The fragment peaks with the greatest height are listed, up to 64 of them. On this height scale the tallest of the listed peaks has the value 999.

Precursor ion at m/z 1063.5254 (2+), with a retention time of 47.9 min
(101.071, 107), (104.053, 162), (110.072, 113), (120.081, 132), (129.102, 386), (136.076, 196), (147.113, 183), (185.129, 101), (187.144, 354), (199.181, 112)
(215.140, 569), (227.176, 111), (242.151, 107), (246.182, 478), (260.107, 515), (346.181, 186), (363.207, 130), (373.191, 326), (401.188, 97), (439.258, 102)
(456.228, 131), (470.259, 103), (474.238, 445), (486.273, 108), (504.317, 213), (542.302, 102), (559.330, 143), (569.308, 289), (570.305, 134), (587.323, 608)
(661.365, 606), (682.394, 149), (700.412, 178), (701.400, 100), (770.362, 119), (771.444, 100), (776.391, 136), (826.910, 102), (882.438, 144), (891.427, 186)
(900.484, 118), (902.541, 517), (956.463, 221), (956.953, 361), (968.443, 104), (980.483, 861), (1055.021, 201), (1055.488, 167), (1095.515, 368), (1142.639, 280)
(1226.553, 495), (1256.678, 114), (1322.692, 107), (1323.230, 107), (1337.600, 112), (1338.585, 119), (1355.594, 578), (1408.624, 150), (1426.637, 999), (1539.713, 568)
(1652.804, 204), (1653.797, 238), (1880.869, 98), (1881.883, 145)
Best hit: TLMQLLAEMDGFDSRGDVK (confidence 99%)
Modified residues: none
Molecular formula: C90H148N24O31S2
Precursor mass error: +8.4 ppm
Share of listed intensity explained: 79%
Precursor neutral mass: 2125.036 Da
Order not fixed by the main ion series: T1-L2, G11-F12, S14-D17
Annotation:
1426.64  y13
980.48  y9
587.32  b5
661.37  y6
1355.59  y12
215.14  b2
1539.71  y14
260.11  MQ internal
1226.55  y11
246.18  y2
474.24  b4
129.10  y1-H2O
1095.52  y10
187.14  a2
373.19  LMQ internal
569.31  b5-H2O
1653.80  y15 M+1
956.46  y17(2+)
1652.80  y15
1055.02  precursor-NH3(2+)
346.18  b3
147.11  y1
700.41  b6
104.05  M immonium
1408.62  y13-H2O
682.39  b6-H2O
1881.88  b17 M+1
559.33  a5
776.39  y7
570.31  b5-NH3
120.08  F immonium
456.23  b4-H2O
1338.59  y12-NH3
770.36  y14(2+)
900.48  b8
1337.60  y12-H2O
199.18  LL-CO internal
227.18  LL internal
486.27  LMQL internal
242.15  QL internal
101.07  Q immonium
826.91  y15(2+)
185.13  LA internal
771.44  b7
1880.87  b17

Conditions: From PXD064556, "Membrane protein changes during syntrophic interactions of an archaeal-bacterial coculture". The study's record names Nitratidesulfovibrio vulgaris str. Hildenborough and Methanococcus maripaludis S2. Sample details: treatment: monoculture; material: whole cells; medium: CCMA medium, anaerobic, 37 °C; time: stationary phase. The sample was digested using trypsin. Instrument used: Orbitrap Exploris 480. Fragmentation used: HCD.